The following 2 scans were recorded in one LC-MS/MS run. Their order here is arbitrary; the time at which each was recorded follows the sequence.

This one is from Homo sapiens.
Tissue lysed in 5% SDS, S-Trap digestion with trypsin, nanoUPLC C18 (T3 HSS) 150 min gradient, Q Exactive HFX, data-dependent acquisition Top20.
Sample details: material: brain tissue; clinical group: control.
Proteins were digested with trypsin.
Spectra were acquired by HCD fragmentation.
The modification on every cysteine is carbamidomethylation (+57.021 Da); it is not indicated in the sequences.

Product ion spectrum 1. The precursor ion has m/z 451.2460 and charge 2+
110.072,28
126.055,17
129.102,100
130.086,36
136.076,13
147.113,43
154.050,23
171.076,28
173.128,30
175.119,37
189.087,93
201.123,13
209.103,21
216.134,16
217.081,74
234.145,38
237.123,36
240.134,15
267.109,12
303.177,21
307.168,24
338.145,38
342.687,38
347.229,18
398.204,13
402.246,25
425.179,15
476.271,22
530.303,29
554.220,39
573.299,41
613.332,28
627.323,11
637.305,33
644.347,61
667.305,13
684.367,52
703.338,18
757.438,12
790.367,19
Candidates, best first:
  GSLNQVQR | 99%
Ions assigned:
175.119	y1
240.134	b3-H2O
303.177	y2
402.246	y3
530.303	y4
627.323	y5-NH3
644.347	y5
757.438	y6
Retention time: 27.0 min

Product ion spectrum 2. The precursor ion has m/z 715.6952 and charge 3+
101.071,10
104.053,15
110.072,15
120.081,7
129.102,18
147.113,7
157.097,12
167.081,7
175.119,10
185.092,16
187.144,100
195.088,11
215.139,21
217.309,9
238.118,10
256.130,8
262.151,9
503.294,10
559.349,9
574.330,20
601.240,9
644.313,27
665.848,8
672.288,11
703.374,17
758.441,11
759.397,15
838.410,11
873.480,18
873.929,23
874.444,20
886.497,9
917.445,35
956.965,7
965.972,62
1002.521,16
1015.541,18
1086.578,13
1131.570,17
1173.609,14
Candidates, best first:
  TLPSATEDAKEEGLEAQISR | 99%
Ions assigned:
101.071	immonium Q
157.097	int PS-CO
167.081	int PS-H2O
175.119	y1
185.092	int PS
187.144	a2
215.139	b2
238.118	int PSA-H2O
256.130	int PSA
262.151	y2
503.294	y4
574.330	y5
644.313	y18+++
665.848	y12++
703.374	y6
838.410	y15++
873.480	y8
873.929	y16++
917.445	y17++
956.965	y18-H2O++
965.972	y18++
1002.521	y9
1131.570	y10
Retention time: 94.0 min